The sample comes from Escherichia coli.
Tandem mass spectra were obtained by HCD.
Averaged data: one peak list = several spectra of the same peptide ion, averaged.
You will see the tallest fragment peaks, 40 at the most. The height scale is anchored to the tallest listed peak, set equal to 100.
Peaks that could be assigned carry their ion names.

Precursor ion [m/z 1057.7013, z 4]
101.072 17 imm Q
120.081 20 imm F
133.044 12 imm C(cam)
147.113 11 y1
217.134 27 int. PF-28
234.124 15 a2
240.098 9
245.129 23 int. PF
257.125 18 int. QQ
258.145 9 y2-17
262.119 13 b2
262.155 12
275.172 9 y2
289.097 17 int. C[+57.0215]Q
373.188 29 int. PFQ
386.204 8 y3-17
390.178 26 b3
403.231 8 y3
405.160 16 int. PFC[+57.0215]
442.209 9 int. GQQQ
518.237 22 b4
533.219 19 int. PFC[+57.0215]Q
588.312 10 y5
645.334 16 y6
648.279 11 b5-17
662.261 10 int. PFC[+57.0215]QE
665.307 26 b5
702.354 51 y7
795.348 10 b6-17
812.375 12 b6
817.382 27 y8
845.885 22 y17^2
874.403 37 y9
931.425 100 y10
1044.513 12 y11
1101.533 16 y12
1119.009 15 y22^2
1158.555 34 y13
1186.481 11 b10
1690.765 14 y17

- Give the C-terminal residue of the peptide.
  K, lysine.

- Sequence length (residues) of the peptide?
  Residues: 39.

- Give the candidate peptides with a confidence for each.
  NFQQFFGDDSPFC[+57.0215]QEGSPFQSSPFC[+57.0215]QGGLGGN[+0.9840]GGGQQQK
Confidence: confident
Next best: none

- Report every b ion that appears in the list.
  b2, b3, b4, b5, b6 and b10.